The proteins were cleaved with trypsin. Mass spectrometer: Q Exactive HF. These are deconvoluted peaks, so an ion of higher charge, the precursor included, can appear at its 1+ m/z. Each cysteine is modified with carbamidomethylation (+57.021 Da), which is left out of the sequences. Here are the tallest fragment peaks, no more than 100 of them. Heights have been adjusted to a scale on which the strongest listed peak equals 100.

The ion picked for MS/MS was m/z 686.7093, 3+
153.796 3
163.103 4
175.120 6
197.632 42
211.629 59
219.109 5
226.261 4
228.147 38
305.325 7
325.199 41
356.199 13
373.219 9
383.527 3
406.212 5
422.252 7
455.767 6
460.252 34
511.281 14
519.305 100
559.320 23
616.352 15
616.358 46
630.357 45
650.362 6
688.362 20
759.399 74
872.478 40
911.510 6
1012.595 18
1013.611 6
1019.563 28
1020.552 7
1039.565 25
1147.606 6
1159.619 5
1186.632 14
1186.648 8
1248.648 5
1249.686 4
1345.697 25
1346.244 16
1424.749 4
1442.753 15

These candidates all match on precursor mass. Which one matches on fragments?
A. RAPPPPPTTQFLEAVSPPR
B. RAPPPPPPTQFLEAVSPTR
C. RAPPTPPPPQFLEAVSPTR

Answer: B
b and y ions that find a matching peak: 10 for A, 23 for B and 18 for C.

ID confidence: 99%
Peak labels:
519.305: b5
759.399: y7
211.629: b4(2+)
616.358: b6
630.357: y6
325.199: b3
872.478: y8
228.147: b2
460.252: y4
1019.563: y9
1039.565: b10
1345.697: y12
559.320: y5
1442.753: y13
1186.632: b11
511.281: b10-H2O(2+)
356.199: y3-NH3
373.219: y3
422.252: b4
175.120: y1
650.362: b12(2+)
911.510: b9
1147.606: y10
1248.648: y11
1424.749: y13-H2O
163.103: b3(2+)